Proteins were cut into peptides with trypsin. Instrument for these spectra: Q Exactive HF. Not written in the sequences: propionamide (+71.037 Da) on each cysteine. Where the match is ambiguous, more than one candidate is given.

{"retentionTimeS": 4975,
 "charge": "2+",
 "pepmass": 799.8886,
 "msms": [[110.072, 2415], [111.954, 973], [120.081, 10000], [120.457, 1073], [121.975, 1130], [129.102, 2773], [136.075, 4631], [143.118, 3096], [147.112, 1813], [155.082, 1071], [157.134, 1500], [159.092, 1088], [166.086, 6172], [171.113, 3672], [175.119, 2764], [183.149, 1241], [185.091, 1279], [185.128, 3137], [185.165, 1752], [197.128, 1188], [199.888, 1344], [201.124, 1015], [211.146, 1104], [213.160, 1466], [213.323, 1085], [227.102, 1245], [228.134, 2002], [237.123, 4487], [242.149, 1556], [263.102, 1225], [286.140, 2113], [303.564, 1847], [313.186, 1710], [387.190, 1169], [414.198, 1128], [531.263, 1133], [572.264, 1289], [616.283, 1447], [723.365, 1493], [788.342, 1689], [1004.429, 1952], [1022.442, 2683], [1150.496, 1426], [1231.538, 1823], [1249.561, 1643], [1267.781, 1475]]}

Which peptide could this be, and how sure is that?
AVDTTGAGDSFVGALAF, very strong, 99%

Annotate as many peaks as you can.
  120.081 immonium F
  166.086 y1
  237.123 y2
  171.113 b2
  185.128 int. AL
  143.118 a2
  1022.442 b11
  286.140 b3
  228.134 int. VGA
  1004.429 b11-H2O
  313.186 int. GALA
  788.342 b9
  1249.561 b14
  242.149 int. GAL
  157.134 int. AL-CO
  387.190 b4

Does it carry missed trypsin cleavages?
No missed sites.

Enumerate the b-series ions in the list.
b2, b3, b4, b9, b11 and b14.